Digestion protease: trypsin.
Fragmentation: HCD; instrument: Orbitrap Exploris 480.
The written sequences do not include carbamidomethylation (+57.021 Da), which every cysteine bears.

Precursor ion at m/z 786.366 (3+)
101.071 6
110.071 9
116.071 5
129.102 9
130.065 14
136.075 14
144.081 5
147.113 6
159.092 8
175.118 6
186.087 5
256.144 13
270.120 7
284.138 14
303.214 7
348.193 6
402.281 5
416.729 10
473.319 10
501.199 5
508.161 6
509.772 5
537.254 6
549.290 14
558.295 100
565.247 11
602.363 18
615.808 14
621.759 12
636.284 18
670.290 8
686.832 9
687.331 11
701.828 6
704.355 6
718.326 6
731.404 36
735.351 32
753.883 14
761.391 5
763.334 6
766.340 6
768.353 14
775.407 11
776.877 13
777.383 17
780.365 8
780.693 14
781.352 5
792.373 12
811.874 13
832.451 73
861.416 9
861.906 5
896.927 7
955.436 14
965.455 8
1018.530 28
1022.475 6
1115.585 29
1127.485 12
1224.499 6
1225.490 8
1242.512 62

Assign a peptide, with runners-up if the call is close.
ANQNHAVGYGDDPWTEEAVRK
Est. probability: 0.99

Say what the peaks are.
* 101.071 = immonium Q
* 110.071 = immonium H
* 129.102 = y1-H2O
* 136.075 = immonium Y
* 147.113 = y1
* 159.092 = immonium W
* 186.087 = b2
* 256.144 = PW-CO internal
* 284.138 = PW internal
* 303.214 = y2
* 402.281 = y3
* 416.729 = y7++
* 473.319 = y4
* 509.772 = y8++
* 537.254 = a5
* 549.290 = y9-H2O++
* 558.295 = y9++
* 565.247 = b5
* 602.363 = y5
* 615.808 = y10++
* 621.759 = b12++
* 636.284 = b6
* 670.290 = b13++
* 701.828 = y12++
* 718.326 = b7-NH3
* 731.404 = y6
* 735.351 = b7
* 780.365 = parent-H2O+++
* 780.693 = parent-NH3+++
* 792.373 = b8
* 811.874 = y14++
* 832.451 = y7
* 861.416 = y15++
* 896.927 = y16++
* 955.436 = b9
* 965.455 = y17++
* 1018.530 = y8
* 1022.475 = y18++
* 1115.585 = y9
* 1127.485 = b11
* 1224.499 = b12-H2O
* 1225.490 = b12-NH3
* 1242.512 = b12

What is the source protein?
Low specificity L-threonine aldolase (ltaE, A0A6N2VGD3, Bacteroides intestinalis), residues 23 to 43 (other genes whose proteins hold it: 1).